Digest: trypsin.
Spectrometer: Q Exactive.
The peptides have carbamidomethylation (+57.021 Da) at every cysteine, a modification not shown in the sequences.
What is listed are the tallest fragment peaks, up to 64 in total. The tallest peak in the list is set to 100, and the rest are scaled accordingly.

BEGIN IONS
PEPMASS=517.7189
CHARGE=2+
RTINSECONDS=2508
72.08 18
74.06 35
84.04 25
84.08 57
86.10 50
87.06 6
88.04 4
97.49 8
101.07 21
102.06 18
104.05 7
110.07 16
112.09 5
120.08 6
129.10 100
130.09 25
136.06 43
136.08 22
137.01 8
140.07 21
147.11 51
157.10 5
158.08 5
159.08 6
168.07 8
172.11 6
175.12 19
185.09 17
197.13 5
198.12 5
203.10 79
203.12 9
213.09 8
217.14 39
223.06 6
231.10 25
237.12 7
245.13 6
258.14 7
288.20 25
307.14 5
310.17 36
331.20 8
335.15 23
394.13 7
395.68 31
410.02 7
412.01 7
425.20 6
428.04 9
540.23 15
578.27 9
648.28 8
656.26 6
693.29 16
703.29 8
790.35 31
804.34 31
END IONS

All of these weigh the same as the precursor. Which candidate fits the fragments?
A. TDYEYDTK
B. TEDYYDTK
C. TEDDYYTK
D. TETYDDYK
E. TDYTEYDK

D

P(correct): 0.99
Labelled peaks: 129.10 = y1-H2O, 203.10 = a2, 84.08 = imm(K-NH3), 147.11 = y1, 310.17 = y2, 74.06 = a1, 804.34 = y6, 231.10 = b2, 130.09 = y1-NH3, 84.04 = imm(E-H2O), 136.08 = imm(Y), 102.06 = imm(E), 540.23 = y4, 703.29 = y5, 213.09 = b2-H2O, 394.13 = YDD internal, 425.20 = y3, 88.04 = imm(D)